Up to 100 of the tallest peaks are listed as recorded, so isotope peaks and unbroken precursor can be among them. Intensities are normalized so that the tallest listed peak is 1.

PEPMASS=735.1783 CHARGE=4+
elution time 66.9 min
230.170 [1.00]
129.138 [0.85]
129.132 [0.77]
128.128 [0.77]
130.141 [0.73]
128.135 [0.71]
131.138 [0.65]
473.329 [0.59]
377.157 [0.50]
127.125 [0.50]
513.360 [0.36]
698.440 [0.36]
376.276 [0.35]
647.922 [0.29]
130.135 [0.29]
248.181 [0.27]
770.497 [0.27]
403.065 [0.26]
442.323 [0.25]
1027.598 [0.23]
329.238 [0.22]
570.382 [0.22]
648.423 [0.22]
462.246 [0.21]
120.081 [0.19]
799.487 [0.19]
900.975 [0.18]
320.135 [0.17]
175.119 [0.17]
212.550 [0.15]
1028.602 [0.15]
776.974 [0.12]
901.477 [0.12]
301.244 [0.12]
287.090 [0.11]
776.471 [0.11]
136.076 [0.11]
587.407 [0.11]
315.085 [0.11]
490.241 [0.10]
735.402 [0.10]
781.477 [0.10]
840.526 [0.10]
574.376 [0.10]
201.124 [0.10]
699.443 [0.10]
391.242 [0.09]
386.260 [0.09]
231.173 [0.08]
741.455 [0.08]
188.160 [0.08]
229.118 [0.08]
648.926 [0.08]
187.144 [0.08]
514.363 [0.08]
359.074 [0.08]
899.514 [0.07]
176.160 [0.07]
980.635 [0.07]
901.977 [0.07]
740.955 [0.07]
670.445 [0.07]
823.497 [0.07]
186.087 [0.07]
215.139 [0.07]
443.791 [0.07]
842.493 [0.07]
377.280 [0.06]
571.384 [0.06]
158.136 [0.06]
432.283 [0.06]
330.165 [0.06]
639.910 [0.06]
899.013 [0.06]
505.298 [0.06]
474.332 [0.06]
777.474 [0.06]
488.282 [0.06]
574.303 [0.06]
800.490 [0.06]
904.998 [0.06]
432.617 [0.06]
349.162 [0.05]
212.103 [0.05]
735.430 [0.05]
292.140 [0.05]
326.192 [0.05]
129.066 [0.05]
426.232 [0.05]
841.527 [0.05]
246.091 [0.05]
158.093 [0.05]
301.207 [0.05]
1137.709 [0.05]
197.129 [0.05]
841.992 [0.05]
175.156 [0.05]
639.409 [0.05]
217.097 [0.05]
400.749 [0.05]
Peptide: (tmt)-VLAGQTLDINMAGEPK(tmt)PNRPK(tmt) at M+1
Confidence: 80%
Other possibilities: (tmt)-VLAGQTLDIN(deam)MAGEPK(tmt)PNRPK(tmt) (prob. 5%)
The extra dalton could be deamidation or an isotope peak.
Protein: RNA-binding protein Raly (Raly, Q64012); Protein's organism: Mus musculus; Neutral mass: 2936.684 Da (M+1 peak)
Peak identities under the best match: 376.276: y1+ +K(tmt); 473.329: y2+ +P; 840.526: y5+ +PNR; 647.922: y7++ +PK(tmt); 432.283: y7+++; 740.955: y9++ +GE; 776.471: y10++ +A; 841.992: y11++ +M; 899.013: y12++ +N; 329.238: b1+ +(tmt)-V; 442.323: b2+ +L; 513.360: b3+ +A; 570.382: b4+ +G; 698.440: b5+ +Q; 799.487: b6+ +T; 1027.598: b8+ +LD; 823.497: y5-NH3+; 639.409: y7-NH3++; 781.477: b6-H2O+; 301.244: a1+; 670.445: a5+; 330.165: internal-TLD; 230.170: cleaved tag; 127.125: reporter; 128.128: reporter; 128.135: reporter; 129.132: reporter; 129.138: reporter; 130.135: reporter; 130.141: reporter; 131.138: reporter; 231.173: cleaved tag 13C; 377.280: y1+ 13C; 432.617: y7+++ 13C; 474.332: y2+ 13C; 514.363: b3+ 13C; 571.384: b4+ 13C; 639.910: y7-NH3++ 13C; 648.423: y7++ 13C; 648.926: y7++ 13C2; 699.443: b5+ 13C; 741.455: y9++ 13C; 776.974: y10++ 13C; 777.474: y10++ 13C2; 800.490: b6+ 13C; 841.527: y5+ 13C; 842.493: y11++ 13C; 899.514: y12++ 13C; 1028.602: b8+ 13C

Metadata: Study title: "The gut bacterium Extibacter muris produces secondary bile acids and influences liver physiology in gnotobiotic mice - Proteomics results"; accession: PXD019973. The analysed material came from Mus musculus. Conditions of this sample: material: liver. The enzyme used for digestion was trypsin. Spectra from Q Exactive HF.